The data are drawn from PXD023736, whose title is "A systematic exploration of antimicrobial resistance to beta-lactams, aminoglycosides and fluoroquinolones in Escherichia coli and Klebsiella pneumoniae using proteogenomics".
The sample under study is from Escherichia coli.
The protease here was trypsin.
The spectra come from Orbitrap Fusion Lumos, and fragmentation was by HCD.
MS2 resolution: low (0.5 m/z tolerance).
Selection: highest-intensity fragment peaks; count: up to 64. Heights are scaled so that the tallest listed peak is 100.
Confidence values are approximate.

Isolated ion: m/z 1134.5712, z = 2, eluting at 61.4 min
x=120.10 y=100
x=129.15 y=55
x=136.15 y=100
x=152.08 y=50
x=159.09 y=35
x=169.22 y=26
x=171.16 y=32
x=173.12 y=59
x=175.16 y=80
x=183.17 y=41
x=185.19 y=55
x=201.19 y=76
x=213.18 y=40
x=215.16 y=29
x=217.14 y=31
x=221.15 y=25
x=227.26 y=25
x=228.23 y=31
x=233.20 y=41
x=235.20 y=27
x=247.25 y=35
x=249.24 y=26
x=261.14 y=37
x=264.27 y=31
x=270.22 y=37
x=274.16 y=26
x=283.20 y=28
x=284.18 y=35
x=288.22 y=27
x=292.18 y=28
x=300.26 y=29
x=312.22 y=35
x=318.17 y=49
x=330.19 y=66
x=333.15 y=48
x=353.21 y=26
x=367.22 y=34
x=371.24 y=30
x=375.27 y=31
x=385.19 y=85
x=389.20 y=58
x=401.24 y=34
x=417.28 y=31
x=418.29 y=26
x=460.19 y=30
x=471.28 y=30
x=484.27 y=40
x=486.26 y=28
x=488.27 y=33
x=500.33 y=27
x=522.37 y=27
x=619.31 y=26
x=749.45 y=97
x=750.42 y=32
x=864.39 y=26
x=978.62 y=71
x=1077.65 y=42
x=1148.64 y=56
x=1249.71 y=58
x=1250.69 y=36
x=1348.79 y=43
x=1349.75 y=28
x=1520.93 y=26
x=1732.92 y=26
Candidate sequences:
#1 VTFSTPDGDVTAVNDLNFSLR [0.90]
Mods: none
Chemical formula: C99H154N26O35
Precursor mass error: +9.2 ppm
Bonds covered: 14 of 20
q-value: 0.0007
Taxon: Escherichia coli
Measured neutral mass: 2267.128 Da
Residues whose order the peaks leave open: V1-T2, F3-T5, P6-D7, G8-D9, L16-N17
Fragment annotation: 120.10 [imm. F], 749.45 [y6], 175.16 [y1], 201.19 [b2], 978.62 [y8], 330.19 [b3-H2O], 173.12 [a2], 1249.71 [y11], 1148.64 [y10], 1348.79 [y12], 1077.65 [y9], 183.17 [b2-H2O], 270.22 [y2-H2O], 1250.69 [y11 13C], 750.42 [y6 13C], 417.28 [b4-H2O], 375.27 [y3], 1349.75 [y12 13C], 522.37 [y4], 288.22 [y2], 619.31 [y5-NH3], 864.39 [y7], 1520.93 [y14], 1732.92 [y16]